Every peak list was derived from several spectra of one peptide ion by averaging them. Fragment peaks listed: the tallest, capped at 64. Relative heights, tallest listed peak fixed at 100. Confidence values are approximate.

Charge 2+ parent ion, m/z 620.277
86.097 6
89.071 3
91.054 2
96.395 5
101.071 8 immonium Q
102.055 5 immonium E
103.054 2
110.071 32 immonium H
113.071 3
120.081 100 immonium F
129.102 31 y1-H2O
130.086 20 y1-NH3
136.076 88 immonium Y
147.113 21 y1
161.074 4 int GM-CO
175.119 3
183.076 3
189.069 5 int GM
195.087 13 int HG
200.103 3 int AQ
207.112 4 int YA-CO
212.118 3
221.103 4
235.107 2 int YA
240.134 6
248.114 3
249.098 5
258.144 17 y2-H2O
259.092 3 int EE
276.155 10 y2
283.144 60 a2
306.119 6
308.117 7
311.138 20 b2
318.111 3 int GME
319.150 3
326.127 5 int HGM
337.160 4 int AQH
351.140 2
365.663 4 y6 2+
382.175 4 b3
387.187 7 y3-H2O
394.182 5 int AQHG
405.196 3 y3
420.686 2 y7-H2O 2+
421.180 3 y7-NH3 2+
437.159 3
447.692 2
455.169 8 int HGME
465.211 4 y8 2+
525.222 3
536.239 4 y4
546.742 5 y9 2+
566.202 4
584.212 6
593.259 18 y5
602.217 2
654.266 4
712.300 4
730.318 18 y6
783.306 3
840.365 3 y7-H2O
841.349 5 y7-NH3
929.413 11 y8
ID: FYAQHGMEEK (99%)
Mods: none
Bond coverage: 9 of 9

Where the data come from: The sample analysed here came from Escherichia coli. Precursor fragmentation: HCD.